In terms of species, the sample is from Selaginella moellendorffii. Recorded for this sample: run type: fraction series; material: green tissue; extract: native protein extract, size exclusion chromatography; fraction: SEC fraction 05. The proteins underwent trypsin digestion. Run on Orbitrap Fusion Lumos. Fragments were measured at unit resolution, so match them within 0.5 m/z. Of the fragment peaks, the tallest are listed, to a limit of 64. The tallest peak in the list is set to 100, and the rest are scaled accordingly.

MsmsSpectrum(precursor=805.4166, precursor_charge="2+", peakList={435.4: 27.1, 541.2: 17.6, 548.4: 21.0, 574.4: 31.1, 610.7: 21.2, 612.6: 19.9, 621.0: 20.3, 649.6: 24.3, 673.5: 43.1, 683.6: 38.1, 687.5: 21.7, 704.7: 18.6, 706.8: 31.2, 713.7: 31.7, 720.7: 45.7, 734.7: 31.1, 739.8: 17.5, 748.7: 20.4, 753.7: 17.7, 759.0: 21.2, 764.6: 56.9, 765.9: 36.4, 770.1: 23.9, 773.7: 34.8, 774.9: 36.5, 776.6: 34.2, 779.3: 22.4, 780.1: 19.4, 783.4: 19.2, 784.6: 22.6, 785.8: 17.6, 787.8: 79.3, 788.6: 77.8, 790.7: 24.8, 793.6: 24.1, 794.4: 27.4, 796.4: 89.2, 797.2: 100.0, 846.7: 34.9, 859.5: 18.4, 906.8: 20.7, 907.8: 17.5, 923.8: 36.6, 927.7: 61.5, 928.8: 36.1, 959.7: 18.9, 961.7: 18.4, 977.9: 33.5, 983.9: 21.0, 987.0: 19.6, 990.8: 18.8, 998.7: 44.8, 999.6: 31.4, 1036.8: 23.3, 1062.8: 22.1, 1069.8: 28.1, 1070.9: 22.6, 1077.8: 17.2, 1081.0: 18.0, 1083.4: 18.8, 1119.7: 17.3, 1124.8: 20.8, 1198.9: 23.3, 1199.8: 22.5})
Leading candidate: ALQVEAAYDTLLM(ox)R
Est. probability: 0.99
Modified residues: oxidation on M13 | Chemical formula: C70H116N18O23S | Precursor mass error: +0.3 ppm | Share of listed intensity explained: 34% | Bond coverage: 10 of 13 | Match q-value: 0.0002 | Source protein: Uncharacterized protein (SELMODRAFT_25368, D8T1P6) | Location: 44-57 | Residues whose order the peaks leave open: Q3-V4, L12-R14
Interpreted peaks: p-H2O^2 = 796.4, y7 = 927.7, y6 = 764.6, y8 = 998.7, b7 = 683.6, y7 M+1 = 928.8, b8 = 846.7, y12^2 = 713.7, y8 M+1 = 999.6, y9 = 1069.8, y3 = 435.4, y5 = 649.6, y13^2 = 770.1, y10 = 1198.9, y9 M+1 = 1070.9, b10 = 1062.8, y4 = 548.4, b6 = 612.6, b9 = 961.7